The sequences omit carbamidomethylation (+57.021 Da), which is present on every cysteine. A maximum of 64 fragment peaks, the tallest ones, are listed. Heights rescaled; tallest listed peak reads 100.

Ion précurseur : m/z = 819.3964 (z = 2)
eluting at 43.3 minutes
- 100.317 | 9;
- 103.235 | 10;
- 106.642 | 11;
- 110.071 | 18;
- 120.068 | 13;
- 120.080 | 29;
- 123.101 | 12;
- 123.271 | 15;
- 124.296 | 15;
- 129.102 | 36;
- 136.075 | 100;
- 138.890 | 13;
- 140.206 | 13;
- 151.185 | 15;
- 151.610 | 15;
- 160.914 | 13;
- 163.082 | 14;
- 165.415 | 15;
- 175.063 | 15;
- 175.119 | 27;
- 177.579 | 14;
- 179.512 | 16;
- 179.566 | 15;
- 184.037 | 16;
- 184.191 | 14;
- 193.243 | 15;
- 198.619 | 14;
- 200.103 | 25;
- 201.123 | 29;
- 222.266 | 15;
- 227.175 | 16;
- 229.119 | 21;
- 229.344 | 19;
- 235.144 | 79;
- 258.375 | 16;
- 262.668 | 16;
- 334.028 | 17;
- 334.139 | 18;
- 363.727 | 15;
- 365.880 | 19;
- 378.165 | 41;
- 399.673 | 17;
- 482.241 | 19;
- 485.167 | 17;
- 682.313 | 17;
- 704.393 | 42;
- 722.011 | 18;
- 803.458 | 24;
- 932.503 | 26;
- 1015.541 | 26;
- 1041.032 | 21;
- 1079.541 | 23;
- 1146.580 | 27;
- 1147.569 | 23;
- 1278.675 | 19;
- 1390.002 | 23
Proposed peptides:
1) EVAQMM(ox)EVSESLLR | high
Modifications: oxidation on M6
Elemental formula: C67H116N18O25S2
Precursor mass error: -1.1 ppm
Intensity explained: 20%
Bonds covered: 6 of 13
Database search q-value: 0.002
Peak labels:
- 100.317 | 9 (?);
- 103.235 | 10 (?);
- 106.642 | 11 (?);
- 110.071 | 18 (?);
- 120.068 | 13 (?);
- 120.080 | 29 (?);
- 123.101 | 12 (?);
- 123.271 | 15 (?);
- 124.296 | 15 (?);
- 129.102 | 36 (?);
- 136.075 | 100 (?);
- 138.890 | 13 (?);
- 140.206 | 13 (?);
- 151.185 | 15 (?);
- 151.610 | 15 (?);
- 160.914 | 13 (?);
- 163.082 | 14 (?);
- 165.415 | 15 (?);
- 175.063 | 15 (?);
- 175.119 | 27 (y1);
- 177.579 | 14 (?);
- 179.512 | 16 (?);
- 179.566 | 15 (?);
- 184.037 | 16 (?);
- 184.191 | 14 (?);
- 193.243 | 15 (?);
- 198.619 | 14 (?);
- 200.103 | 25 (?);
- 201.123 | 29 (a2);
- 222.266 | 15 (?);
- 227.175 | 16 (?);
- 229.119 | 21 (b2);
- 229.344 | 19 (?);
- 235.144 | 79 (?);
- 258.375 | 16 (?);
- 262.668 | 16 (?);
- 334.028 | 17 (?);
- 334.139 | 18 (?);
- 363.727 | 15 (?);
- 365.880 | 19 (?);
- 378.165 | 41 (?);
- 399.673 | 17 (?);
- 482.241 | 19 (?);
- 485.167 | 17 (?);
- 682.313 | 17 (?);
- 704.393 | 42 (y6);
- 722.011 | 18 (?);
- 803.458 | 24 (y7);
- 932.503 | 26 (y8);
- 1015.541 | 26 (y9-CH4SO);
- 1041.032 | 21 (?);
- 1079.541 | 23 (y9);
- 1146.580 | 27 (y10-CH4SO);
- 1147.569 | 23 (?);
- 1278.675 | 19 (?);
- 1390.002 | 23 (?)

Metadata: In terms of species, the sample is from Prevotella intermedia ATCC 25611 = DSM 20706. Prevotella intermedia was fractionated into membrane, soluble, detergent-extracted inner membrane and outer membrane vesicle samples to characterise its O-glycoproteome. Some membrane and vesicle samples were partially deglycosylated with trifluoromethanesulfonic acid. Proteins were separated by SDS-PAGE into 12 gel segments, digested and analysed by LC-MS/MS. Recorded for this sample: strain: ATCC 25611. The proteins were cleaved with trypsin. Measurements were performed with Orbitrap Fusion Lumos as the instrument.